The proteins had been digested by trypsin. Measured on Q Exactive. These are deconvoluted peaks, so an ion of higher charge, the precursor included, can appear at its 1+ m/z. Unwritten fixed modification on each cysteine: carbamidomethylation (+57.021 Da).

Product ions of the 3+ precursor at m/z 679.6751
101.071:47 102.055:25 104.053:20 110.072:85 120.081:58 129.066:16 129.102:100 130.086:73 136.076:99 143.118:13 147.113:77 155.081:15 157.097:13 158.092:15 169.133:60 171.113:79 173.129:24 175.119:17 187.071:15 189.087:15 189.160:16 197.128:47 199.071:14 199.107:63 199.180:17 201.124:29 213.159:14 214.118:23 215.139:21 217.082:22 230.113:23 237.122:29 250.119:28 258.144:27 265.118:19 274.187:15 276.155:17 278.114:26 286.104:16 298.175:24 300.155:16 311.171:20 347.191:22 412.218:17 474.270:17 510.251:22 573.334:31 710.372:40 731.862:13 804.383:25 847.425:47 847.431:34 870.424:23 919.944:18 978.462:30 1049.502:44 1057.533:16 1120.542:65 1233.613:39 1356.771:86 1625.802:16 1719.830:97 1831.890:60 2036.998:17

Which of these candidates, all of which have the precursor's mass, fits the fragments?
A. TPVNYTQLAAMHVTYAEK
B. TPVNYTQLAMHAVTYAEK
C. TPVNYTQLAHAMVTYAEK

Option: A; peptide: TPVNYTQLAAMHVTYAEK. Matched b and y ions by option: 18 for A, 16 for B and 16 for C.

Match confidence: 0.99
Ion assignments: 129.102 is y1-18 | 136.076 is imm. Y | 110.072 is imm. H | 171.113 is a2 | 147.113 is y1 | 130.086 is y1-17 | 1120.542 is y10 | 199.107 is b2 | 169.133 is int. PV-28 | 101.071 is imm. Q | 197.128 is int. PV | 1049.502 is y9 | 710.372 is y6 | 1233.613 is y11 | 847.431 is y7 | 978.462 is y8 | 237.122 is int. YT-28 | 201.124 is int. VT | 250.119 is int. NY-28 | 258.144 is y2-18 | 278.114 is int. NY | 804.383 is b7 | 102.055 is imm. E | 173.129 is int. VT-28 | 298.175 is b3 | 230.113 is int. TQ | 214.118 is int. VN | 870.424 is y15(2+) | 347.191 is y3 | 510.251 is y4 | 311.171 is int. PVN | 104.053 is imm. M | 265.118 is int. YT | 919.944 is y16(2+) | 2036.998 is prec | 276.155 is y2 | 412.218 is b4 | 1625.802 is y14 | 731.862 is y13(2+)